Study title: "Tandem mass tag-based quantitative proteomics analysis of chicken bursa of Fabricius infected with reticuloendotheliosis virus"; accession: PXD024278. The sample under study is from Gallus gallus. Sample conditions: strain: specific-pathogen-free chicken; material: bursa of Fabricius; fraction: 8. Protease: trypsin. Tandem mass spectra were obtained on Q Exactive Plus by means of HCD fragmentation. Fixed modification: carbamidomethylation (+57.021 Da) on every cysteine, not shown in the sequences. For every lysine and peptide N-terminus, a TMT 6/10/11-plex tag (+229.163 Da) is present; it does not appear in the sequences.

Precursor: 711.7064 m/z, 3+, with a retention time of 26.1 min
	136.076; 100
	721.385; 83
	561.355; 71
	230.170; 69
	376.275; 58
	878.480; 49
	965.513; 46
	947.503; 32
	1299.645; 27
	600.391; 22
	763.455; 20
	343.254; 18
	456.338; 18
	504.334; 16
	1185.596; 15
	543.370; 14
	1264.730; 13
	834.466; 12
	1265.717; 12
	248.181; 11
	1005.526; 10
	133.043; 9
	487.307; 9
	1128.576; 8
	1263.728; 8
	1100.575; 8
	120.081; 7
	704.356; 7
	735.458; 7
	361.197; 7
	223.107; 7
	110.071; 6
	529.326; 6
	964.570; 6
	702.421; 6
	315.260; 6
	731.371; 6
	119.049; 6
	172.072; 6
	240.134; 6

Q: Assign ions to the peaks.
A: 133.043 = immonium C(cam), 136.076 = immonium Y, 172.072 = internal-GN, 230.170 = intact tag, 315.260 = a1, 343.254 = b1, 361.197 = y4²⁺, 376.275 = y1, 456.338 = b2, 487.307 = y2-NH3, 504.334 = y2, 543.370 = b3, 561.355 = y3, 600.391 = b4, 704.356 = y4-NH3, 721.385 = y4, 735.458 = a5, 763.455 = b5, 834.466 = y5, 878.480 = b6, 947.503 = b7-H2O, 965.513 = b7, 1005.526 = y7, 1100.575 = a8, 1128.576 = b8, 1185.596 = b9, 1299.645 = b10

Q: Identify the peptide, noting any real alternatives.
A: LLSGYDSYGNICGQK (prob. 99%)

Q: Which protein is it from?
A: Choline transporter-like protein (SLC44A1, A0A8V0YMY4), residues 55 to 69.

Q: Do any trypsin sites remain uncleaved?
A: Missed sites: 0.

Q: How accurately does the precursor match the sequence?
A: The calculated m/z equals 711.7065; accordingly, the error equals -0.2 ppm.

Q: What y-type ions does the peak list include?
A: y1, y2, y3, y4, y5 and y7.